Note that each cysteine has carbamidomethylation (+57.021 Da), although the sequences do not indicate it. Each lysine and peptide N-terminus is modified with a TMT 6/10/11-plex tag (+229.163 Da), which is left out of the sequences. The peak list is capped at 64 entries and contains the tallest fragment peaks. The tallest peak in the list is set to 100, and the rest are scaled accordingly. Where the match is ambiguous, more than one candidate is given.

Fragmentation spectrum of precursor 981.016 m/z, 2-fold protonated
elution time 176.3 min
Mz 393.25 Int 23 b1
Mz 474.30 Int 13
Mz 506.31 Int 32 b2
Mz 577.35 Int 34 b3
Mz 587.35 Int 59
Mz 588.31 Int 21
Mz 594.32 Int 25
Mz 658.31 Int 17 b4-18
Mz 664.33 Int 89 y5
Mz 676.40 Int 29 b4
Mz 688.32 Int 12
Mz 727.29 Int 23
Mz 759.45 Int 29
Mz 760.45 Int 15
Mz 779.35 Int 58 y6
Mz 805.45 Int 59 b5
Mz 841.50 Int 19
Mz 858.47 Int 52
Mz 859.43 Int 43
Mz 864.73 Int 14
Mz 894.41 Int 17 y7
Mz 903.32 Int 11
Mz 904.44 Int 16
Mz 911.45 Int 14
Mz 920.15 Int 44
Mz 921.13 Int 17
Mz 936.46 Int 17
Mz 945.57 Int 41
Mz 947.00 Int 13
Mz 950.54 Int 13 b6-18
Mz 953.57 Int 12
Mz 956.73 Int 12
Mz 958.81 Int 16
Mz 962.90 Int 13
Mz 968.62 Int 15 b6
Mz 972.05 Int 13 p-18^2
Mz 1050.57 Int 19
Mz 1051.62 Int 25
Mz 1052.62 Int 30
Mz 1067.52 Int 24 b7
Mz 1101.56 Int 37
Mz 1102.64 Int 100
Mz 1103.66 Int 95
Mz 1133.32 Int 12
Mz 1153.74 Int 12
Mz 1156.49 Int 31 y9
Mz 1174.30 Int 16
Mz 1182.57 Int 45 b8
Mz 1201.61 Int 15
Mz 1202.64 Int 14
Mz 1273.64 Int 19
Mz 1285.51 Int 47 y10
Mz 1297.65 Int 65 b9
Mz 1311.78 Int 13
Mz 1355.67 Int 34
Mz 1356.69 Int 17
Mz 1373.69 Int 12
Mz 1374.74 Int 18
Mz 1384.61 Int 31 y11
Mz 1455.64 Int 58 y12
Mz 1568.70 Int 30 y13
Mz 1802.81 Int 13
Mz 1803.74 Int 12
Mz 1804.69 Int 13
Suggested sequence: YIAVEYVDDTQFLR, 0.99
Modified residues: only the fixed ones; Formula: C88[13C]4H138N19[15N]O27; Backbone bonds with an ion: 9 of 13; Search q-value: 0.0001; Protein: HLA class I histocompatibility antigen, alpha chain F (HLA-F, P30511); Neutral mass: 1960.017 Da

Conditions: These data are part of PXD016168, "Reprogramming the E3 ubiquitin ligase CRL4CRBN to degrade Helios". Source organism: Homo sapiens. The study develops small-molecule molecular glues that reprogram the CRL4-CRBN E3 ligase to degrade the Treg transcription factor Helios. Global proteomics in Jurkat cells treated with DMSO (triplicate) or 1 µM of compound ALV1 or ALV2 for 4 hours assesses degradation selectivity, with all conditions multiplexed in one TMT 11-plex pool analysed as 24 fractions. Conditions of this sample: run type: fraction series; strain: Jurkat; material: cells; health: T-cell acute lymphoblastic leukemia cell line; time: 4 hours; tmt channels: vehicle (DMSO) x3, ALV1 1 µM, ALV2 1 µM; fraction: 6. The protease used was trypsin. Fragment spectra were generated by CID and measured on Orbitrap Fusion Lumos. Low-resolution MS/MS; allow 0.5 m/z on fragment masses.